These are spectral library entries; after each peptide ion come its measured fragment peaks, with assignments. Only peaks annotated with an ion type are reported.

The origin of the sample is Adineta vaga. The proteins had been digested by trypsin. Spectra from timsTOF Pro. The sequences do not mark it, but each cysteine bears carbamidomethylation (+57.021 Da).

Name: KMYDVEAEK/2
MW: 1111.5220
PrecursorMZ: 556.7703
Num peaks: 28
258.144 3 y2-H2O
276.156 4 y2
344.144 3 internal DVE
347.193 11 y3
378.167 4 internal YDV
410.139 9 internal MYD
415.184 4 internal DVEA
423.207 4 b3
458.226 4 y4-H2O
476.237 11 y4
507.210 5 internal YDVE
509.209 4 internal MYDV
521.208 3 b4-NH3
538.237 9 b4
548.256 21 precursor-NH3++
575.305 21 y5
620.275 3 b5-NH3
637.303 8 b5
690.331 23 y6
749.320 4 b6-NH3
766.345 10 b6
835.386 3 y7-H2O
837.380 9 b7
853.395 85 y7
948.407 3 b8-H2O
966.424 9 b8
984.435 60 y8
1112.532 100 precursor
Confidence: high

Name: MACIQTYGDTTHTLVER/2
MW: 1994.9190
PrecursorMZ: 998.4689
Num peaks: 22
363.117 5 b3
448.206 1 a4
476.201 2 b4
516.316 2 y4
604.259 2 b5
617.362 2 y5
687.302 1 b6-H2O
705.306 3 b6
754.422 2 y6
850.359 2 b7-H2O
855.472 1 y7
868.370 1 b7
956.516 2 y8
1071.542 1 y9
1128.563 6 y10
1291.625 3 y11
1392.678 3 y12
1520.738 3 y13
1633.822 2 y14
1793.850 5 y15
1864.888 1 y16
1995.927 100 precursor
Confidence: high

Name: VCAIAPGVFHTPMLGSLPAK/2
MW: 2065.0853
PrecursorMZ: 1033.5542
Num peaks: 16
315.203 3 y3
331.145 2 b3
416.197 2 internal CAIA
444.231 2 b4
487.273 1 a5
515.266 3 b5
572.336 2 y6
768.408 2 b8
913.514 3 y9
1014.566 1 y10
1551.837 11 y15
1622.873 3 y16
1735.971 1 y17
1806.991 2 y18
1967.022 1 y19
2066.093 100 precursor
Confidence: high

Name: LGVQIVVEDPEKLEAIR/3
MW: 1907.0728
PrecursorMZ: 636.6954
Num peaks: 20
285.159 10 internal GVQ
398.239 25 b4
488.282 7 y4
511.324 14 b5
591.314 8 y10-H2O++
600.314 15 y10++
601.368 19 y5
729.465 11 y6
858.505 9 y7
955.559 55 y8
1070.586 13 y9
1199.622 12 y10
1298.695 73 y11
1397.768 100 y12
1493.817 8 y13-NH3
1510.851 70 y13
1620.888 42 b15
1638.910 61 y14
1737.983 9 y15
1794.996 36 y16
Confidence: high

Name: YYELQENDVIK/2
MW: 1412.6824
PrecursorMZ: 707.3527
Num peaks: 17
293.113 9 internal YE
299.139 87 a2
327.135 48 b2
359.120 10 internal END
456.178 65 b3
487.176 12 internal QEND
569.264 7 b4
588.334 30 y5
625.819 6 y10++
697.317 6 b5
698.341 14 precursor-H2O++
717.379 54 y6
845.436 93 y7
958.520 86 y8
1087.562 100 y9
1250.628 6 y10
1251.630 7 y10 isotope
Confidence: high